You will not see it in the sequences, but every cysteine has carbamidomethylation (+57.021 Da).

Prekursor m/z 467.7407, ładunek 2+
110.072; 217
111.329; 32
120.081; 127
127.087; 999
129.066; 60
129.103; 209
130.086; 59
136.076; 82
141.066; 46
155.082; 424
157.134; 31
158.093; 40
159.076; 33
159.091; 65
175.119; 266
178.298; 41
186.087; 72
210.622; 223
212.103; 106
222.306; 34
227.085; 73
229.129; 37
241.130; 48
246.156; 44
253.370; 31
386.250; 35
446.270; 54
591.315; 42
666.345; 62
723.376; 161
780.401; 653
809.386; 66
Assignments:
175.119	y1 +R
246.156	y2 +A
446.270	y4 +SL
723.376	y7 +GGY
780.401	y8 +G
155.082	b2 +GP
212.103	b3 +G
158.093	y1-NH3
229.129	y2-NH3
127.087	a2
136.076	imm Y
Assignment: GPGGGYSLAR
Chance of being right: 99%
Runners-up: -
Mods: none
Molecular formula: C40H63N13O13
Theoretical neutral mass: 933.4668 Da
Intensity explained: 64%
Cleavages seen: 5 of 9
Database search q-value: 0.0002
Measured neutral mass: 933.467 Da

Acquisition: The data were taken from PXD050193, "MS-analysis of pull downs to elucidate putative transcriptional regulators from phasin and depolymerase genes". Sample species: Cupriavidus necator H16. Recorded for this sample: strain: Re2058/pCB113 (derived from H16); material: promoter pull-down eluate from crude protein extract; medium: mineral salts medium with canola oil and urea; treatment: promoter DNA pull-down. Digest: trypsin. Acquisition was done on Q Exactive HF. Where isotope peaks gave a fragment's charge, it was converted to its singly charged m/z.